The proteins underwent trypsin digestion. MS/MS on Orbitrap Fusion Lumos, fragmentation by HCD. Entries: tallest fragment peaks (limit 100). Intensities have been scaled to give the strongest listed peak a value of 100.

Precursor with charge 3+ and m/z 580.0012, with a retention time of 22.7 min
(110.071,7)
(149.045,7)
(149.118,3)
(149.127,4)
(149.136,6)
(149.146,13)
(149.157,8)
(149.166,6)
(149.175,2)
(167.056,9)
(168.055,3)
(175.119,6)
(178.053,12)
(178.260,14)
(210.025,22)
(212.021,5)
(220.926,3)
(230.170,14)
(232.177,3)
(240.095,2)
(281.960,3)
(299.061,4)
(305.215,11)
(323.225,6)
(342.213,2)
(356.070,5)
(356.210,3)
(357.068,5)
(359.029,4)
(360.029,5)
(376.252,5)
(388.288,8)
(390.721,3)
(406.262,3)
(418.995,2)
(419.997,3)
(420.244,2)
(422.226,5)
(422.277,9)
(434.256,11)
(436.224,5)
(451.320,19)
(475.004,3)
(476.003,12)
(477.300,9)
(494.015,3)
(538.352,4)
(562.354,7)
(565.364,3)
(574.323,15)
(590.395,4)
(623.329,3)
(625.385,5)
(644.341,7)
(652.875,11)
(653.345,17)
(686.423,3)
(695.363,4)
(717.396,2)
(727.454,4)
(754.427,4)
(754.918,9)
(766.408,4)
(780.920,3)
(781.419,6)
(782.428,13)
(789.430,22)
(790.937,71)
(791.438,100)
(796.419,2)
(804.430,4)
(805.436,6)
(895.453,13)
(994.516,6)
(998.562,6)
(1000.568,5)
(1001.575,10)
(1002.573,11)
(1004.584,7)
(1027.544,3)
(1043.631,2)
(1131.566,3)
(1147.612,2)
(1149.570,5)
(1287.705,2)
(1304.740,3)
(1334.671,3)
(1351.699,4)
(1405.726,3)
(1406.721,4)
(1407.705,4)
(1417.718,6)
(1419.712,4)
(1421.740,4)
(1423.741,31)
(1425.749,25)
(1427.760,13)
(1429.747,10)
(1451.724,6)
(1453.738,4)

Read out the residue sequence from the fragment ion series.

Precursor m/z 580.0012 at 3+ works out to 1736.982 Da neutral mass.

y series, reading in from the C-terminus, initial value water plus a proton (19.018):
y1 451.320: +432.302 = K(+304.21)
y? 1043.631: +592.311 = a stretch of undetermined residues
y? 1304.740: +261.109 = perhaps F + N (order unknown)
Step from the last y ion to MH+: 433.25 = E with the terminal +304.21

b ladder, starting at 1.007 for a proton, read from the N-terminus:
b1 434.256: +433.249 = E with the terminal +304.21
b3 695.363: +261.107 = perhaps F + N (order unknown)
b4 766.408: +71.045 = A
b5 895.453: +129.045 = E
b6 994.516: +99.063 = V
b7 1131.566: +137.050 = H
Spacing between the final b ion and MH+ minus water: 588.41 = perhaps K(+304.21) + R (order unknown)

Between the cleavages of b 1131.566 and y 451.320, by the precursor mass: 156.11 = R

These steps get as far as [+304.2071]-E{261.107}AEVHRK[+304.2071], leaving the gaps open.

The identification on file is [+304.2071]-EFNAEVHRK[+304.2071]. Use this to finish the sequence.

261.107 = FN (calculated 261.111)
Calculated mass 1736.982 Da; observed 1736.982 Da.

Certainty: 99%
Fragment matches: y1 (451.320), y4++ (422.277), y6 (1043.631), y8 (1304.740), y8++ (652.875), b1 (434.256), b3 (695.363), b4 (766.408), b5 (895.453), b6 (994.516), b7 (1131.566), b8++ (644.341), y2-NH3 (590.395), y3-NH3 (727.454), y8-NH3 (1287.705), a1 (406.262), parent-NH3+++ (574.323), immonium H (110.071), cleaved tag (305.215)